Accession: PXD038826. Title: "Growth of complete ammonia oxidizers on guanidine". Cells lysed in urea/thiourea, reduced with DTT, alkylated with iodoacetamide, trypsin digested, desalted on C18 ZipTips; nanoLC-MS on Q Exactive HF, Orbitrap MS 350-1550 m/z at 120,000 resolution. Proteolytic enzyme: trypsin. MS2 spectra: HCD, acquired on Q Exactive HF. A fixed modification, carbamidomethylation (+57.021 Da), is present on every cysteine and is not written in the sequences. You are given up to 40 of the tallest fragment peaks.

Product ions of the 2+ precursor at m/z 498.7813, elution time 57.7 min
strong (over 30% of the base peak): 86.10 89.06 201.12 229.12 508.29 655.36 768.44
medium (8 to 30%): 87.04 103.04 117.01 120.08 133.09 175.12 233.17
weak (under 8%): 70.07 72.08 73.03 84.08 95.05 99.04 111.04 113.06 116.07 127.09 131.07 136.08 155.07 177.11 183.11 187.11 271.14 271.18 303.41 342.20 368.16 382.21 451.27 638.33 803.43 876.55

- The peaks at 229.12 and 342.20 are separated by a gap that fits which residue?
  Here the gap is 113.08, a match for leucine or isoleucine (L/I) with its residue mass of 113.08.

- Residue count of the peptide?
  8 residues long.

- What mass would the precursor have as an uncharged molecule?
  Neutral mass: 995.548 Da; formula: (m/z − 1.00728) × 2.

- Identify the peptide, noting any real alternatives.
  DLLFGYLR [99%]

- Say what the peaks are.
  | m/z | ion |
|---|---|
| 175.12 | y1 |
| 451.27 | y3 |
| 508.29 | y4 |
| 655.36 | y5 |
| 768.44 | y6 |
| 229.12 | b2 |
| 342.20 | b3 |
| 271.18 | y2-NH3 |
| 638.33 | y5-NH3 |
| 201.12 | a2 |
| 368.16 | internal-FGY |
| 86.10 | imm L/I |
| 120.08 | imm F |
| 136.08 | imm Y |